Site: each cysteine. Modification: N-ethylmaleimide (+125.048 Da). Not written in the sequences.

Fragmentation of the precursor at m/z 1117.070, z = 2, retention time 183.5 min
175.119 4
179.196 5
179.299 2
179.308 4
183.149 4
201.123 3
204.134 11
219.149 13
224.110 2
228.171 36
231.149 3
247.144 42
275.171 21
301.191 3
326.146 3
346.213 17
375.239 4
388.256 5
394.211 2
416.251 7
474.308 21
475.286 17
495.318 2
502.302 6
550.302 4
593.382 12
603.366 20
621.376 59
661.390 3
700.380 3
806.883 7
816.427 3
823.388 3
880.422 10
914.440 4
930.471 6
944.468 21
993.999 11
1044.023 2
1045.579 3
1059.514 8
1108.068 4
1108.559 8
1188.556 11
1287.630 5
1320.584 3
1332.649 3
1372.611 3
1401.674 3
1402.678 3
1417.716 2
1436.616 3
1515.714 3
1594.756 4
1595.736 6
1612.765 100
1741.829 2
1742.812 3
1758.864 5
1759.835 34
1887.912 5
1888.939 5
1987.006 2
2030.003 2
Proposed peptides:
1) FVVKFPNNVEENCISIAGK: 99%
PTMs: only the fixed ones | Theoretical neutral mass: 2232.1249 Da | Intensity explained: 89% | Bonds covered: 17 of 18 | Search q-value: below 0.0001 | Order taken from the database: F1-V2
Assignments: 201.123 is int. IS, 204.134 is y2, 219.149 is a2, 228.171 is int. VK, 247.144 is b2, 275.171 is y3, 326.146 is int. PNN, 346.213 is b3, 375.239 is int. VKF, 388.256 is y4, 474.308 is b4, 475.286 is y5, 593.382 is a5, 603.366 is b5-H2O, 621.376 is b5, 806.883 is y14++, 816.427 is y7, 823.388 is b13++, 880.422 is y15++, 914.440 is b15-H2O++, 930.471 is y8, 944.468 is y16++, 993.999 is y17++, 1044.023 is b18++, 1045.579 is b9, 1059.514 is y9, 1108.068 is prec-H2O++, 1108.559 is prec-NH3++, 1188.556 is y10, 1287.630 is y11, 1401.674 is y12, 1402.678 is y12 isotope, 1417.716 is b12, 1515.714 is y13, 1594.756 is y14-H2O, 1595.736 is y14-NH3, 1612.765 is y14, 1741.829 is b14-NH3, 1742.812 is y15-NH3, 1758.864 is b14, 1759.835 is y15, 1887.912 is y16, 1987.006 is y17, 2030.003 is b17

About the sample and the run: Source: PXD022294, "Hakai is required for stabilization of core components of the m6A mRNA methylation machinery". Source organism: Drosophila melanogaster. Recorded for this sample: strain: S2R+; material: cells; genotype: control knockdown (lacZ dsRNA). Digestion was done with trypsin. The fragmentation method was HCD, and the measurements were made on Q Exactive Plus.